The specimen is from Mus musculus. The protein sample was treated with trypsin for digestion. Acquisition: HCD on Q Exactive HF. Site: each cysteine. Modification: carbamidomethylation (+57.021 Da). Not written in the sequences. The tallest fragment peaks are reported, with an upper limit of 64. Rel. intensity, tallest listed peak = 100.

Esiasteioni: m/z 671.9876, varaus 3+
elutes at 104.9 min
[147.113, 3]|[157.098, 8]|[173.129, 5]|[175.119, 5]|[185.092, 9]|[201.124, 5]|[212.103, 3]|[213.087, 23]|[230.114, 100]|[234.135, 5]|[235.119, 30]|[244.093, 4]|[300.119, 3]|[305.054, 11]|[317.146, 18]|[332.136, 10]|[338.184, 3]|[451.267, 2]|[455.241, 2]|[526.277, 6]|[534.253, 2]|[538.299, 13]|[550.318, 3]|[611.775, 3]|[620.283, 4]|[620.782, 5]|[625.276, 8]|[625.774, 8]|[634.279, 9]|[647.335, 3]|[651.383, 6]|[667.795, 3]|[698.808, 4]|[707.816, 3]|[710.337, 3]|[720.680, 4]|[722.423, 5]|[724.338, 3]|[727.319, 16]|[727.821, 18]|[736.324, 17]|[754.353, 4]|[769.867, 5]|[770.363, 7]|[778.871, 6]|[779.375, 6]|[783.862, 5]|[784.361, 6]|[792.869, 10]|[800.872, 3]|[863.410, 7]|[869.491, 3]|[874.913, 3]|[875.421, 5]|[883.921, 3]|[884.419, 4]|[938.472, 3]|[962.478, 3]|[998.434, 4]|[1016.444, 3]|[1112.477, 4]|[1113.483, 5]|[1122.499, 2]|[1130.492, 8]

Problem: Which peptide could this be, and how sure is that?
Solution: HPDLSGFFDNHFGLISPN, 0.99

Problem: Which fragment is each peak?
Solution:
230.114  y2 +PN
317.146  y3 +S
235.119  b2 +HP
754.353  b7
1016.444  b9 +FD
1130.492  b10 +N
634.279  b11²⁺ +H
707.816  b12²⁺ +F
736.324  b13²⁺ +G
792.869  b14²⁺ +L
212.103  y2-H2O
213.087  y2-NH3
300.119  y3-NH3
724.338  y13-NH3²⁺
332.136  b3-H2O
998.434  b9-H2O
1112.477  b10-H2O
625.276  b11-H2O²⁺
698.808  b12-H2O²⁺
727.319  b13-H2O²⁺
783.862  b14-H2O²⁺
883.921  b16-H2O²⁺
884.419  b16-NH3²⁺
157.098  internal SP-CO
173.129  internal LS-CO
185.092  internal SP
201.124  internal LS
455.241  internal HFGL
625.774  b11-H2O²⁺ M+1
727.821  b13-H2O²⁺ M+1
784.361  b14-H2O²⁺ M+1

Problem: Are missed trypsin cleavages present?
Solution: It has none.